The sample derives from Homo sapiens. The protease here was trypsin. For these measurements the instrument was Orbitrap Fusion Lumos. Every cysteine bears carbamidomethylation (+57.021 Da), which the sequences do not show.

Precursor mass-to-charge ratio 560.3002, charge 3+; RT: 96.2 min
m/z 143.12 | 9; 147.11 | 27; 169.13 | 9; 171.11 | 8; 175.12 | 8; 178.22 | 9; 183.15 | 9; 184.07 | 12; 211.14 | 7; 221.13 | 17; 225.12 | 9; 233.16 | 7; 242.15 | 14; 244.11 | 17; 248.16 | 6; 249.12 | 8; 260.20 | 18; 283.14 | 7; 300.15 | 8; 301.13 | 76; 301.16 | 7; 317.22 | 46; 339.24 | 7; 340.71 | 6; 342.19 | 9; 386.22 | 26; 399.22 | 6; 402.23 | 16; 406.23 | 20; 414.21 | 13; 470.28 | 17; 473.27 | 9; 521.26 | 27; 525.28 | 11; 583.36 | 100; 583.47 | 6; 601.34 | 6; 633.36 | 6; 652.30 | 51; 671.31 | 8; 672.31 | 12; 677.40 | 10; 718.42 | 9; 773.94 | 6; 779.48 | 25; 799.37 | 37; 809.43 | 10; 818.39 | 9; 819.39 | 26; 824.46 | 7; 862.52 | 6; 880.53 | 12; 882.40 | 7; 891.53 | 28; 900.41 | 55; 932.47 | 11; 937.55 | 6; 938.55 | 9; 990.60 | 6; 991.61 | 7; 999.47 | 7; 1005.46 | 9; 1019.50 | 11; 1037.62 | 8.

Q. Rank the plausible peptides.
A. KPIMLPVTFMDGTTK
P(correct): 0.99

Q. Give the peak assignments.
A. 147.11 -> y1; 183.15 -> int(PI-CO); 211.14 -> int(PI); 221.13 -> int(TF-CO); 248.16 -> y2; 249.12 -> int(TF); 339.24 -> b3; 340.71 -> b6^2+; 342.19 -> int(PIM); 406.23 -> y4; 470.28 -> b4; 521.26 -> y5; 583.36 -> b5; 652.30 -> y6; 779.48 -> b7; 799.37 -> y7; 862.52 -> b8-H2O; 880.53 -> b8; 882.40 -> y8-H2O; 900.41 -> y8; 999.47 -> y9

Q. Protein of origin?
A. Unconventional myosin-VIIa (MYO7A, Q13402), residues 1256 to 1270.

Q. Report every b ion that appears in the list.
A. b3, b4, b5, b6, b7 and b8.

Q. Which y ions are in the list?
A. y1, y2, y4, y5, y6, y7, y8 and y9.

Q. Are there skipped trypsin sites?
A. No, none.